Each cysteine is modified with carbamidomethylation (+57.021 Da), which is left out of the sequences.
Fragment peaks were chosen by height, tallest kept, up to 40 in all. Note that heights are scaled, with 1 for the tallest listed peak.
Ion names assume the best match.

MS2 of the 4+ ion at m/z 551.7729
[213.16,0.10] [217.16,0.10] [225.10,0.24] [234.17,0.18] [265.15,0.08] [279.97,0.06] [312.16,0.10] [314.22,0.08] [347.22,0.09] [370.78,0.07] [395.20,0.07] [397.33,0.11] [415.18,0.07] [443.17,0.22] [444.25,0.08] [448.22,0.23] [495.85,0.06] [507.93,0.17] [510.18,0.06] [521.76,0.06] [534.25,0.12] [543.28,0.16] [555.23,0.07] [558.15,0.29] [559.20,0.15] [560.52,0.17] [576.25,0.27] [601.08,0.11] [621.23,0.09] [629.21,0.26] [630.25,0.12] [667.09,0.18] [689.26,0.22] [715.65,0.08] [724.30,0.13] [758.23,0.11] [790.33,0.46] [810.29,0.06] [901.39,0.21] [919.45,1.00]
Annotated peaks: 312.16 y(2), 443.17 y(3), 558.15 y(4), 629.21 y(5), 758.23 y(6), 543.28 y(9)^2, 225.10 b(2), 395.20 b(4), 621.23 b(6), 510.18 b(9)^2, 667.09 b(12)^2, 534.25 y(9)-H2O^2, 560.52 b(10)^2 or y(14)-H2O^3, 724.30 y(12)^2 or b(13)^2, 444.25 y(3) iso1, 630.25 y(5) iso1
Peptide matches:
1. SHGLLLHPYTVNNEADMHR (99%)
Mods: none
Molecular formula: C95H146N30O29S
Monoisotopic mass: 2203.0593 Da
Error: +1.5 ppm
Share of listed intensity explained: 37%
Cleavages seen: 11 of 18
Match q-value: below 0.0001
Source protein: Glycerophosphodiester phosphodiesterase (glpQ, P37965)
Observed mass: 2203.062 Da
Residues the ladder does not order: S1-H2, G3-L4, H7-Y9, V11-N12, H18-R19

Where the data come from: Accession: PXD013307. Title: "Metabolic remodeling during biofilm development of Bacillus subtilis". The sample originates from Bacillus subtilis subsp. subtilis NCIB 3610 = ATCC 6051 = DSM 10. Time-resolved study of metabolic remodeling during pellicle biofilm development in Bacillus subtilis, combining metabolomics, transcriptomics and proteomics. Biofilm cells were sampled at time points from 8 to 32 hours of growth; these runs are proteomic analyses of late biofilm time points. Proteins were digested with trypsin. MS2 fragmentation method: HCD. Fragments were measured at unit resolution, so match them within 0.5 m/z.